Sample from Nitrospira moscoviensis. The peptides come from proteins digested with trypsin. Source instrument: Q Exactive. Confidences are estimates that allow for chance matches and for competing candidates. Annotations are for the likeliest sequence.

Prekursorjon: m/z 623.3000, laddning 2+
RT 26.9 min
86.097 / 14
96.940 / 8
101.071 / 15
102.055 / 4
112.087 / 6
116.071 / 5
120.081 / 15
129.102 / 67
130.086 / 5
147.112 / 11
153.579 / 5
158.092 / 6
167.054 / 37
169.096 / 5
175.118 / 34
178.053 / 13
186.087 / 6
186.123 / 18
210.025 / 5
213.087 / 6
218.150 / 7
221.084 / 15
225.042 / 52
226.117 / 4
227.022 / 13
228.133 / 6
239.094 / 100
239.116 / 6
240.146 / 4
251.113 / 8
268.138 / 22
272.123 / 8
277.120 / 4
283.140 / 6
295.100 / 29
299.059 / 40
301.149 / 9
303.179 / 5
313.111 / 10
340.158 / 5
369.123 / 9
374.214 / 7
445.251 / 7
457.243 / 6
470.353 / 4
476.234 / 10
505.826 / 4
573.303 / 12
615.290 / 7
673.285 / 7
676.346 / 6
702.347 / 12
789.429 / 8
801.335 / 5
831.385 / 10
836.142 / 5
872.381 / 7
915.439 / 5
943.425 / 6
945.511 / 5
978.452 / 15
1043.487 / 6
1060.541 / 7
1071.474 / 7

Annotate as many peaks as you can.
imm. Q at 101.071, imm. E at 102.055, imm. R-NH3 at 112.087, imm. F at 120.081, y1-NH3 at 158.092, y1 at 175.118, a2 at 240.146, b2-NH3 at 251.113, b2 at 268.138, y2 at 303.179, y3 at 374.214, y4 at 445.251, y5 at 573.303, b5 at 673.285, y6 at 702.347, b6 at 801.335, y7 at 831.385, b7 at 872.381, b8 at 943.425, y8 at 978.452, a9 at 1043.487, b9 at 1071.474

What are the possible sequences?
(-17.03)-QRFEEQAAQR
ID confidence: firm, 99%

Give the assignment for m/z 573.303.
The peak at m/z 573.303 is assigned to y5, which represents the last 5 residues (QAAQR), charge 1+.

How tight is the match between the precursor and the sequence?
m/z calculated: 623.3022. Resulting error: -3.5 ppm.

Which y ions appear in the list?
y1, y2, y3, y4, y5, y6, y7 and y8.

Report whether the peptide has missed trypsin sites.
1 (after R2).